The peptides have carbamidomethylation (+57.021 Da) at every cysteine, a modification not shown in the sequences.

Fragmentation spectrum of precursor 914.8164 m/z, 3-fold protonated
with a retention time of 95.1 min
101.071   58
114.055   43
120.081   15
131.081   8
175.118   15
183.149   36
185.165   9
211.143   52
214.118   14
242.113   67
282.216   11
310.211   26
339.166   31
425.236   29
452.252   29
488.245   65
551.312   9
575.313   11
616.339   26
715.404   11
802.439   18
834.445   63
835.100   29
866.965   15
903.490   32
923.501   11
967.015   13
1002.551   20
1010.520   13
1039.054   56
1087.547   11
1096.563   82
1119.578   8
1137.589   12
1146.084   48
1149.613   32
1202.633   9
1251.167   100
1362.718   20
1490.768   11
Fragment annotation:
175.12: y1
488.25: y4
616.34: y5
715.40: y6
903.49: y8
1002.55: y9
1149.61: y10
575.31: y10++
1362.72: y12
1490.77: y13
802.44: y14++
866.97: y15++
923.50: y16++
967.02: y17++
1039.05: y19++
1096.56: y20++
1146.08: y21++
1202.63: y22++
1251.17: y23++
834.45: y23+++
114.06: b1
242.11: b2
339.17: b3
452.25: b4
551.31: b5
1010.52: b10
1087.55: y20-H2O++
1137.59: y21-NH3++
1119.58: b21-NH3++
214.12: a2
183.15: internal-PL-CO
211.14: internal-PL
310.21: internal-PLV
425.24: internal-PLVD
101.07: imm Q
120.08: imm F
Best hit: (ac)-AQPLVDGSSLELQNVFVSTVKPSER (prob. 0.99)
PTMs: acetylation on the N-terminus
Formula: C120H196N32O41
Calculated monoisotopic mass: 2741.4236 Da
Precursor mass error: +1.4 ppm
Share of listed intensity explained: 95%
Bonds covered: 19 of 24
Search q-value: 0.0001
Residues whose order the peaks leave open: G7-S8, N14-V15, S18-T19, P22-E24

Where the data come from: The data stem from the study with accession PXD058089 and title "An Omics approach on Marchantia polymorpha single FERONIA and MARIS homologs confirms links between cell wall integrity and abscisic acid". Sample origin: Marchantia polymorpha. Enzyme: trypsin. Instrument used: Q Exactive Plus. Fragmentation used: HCD.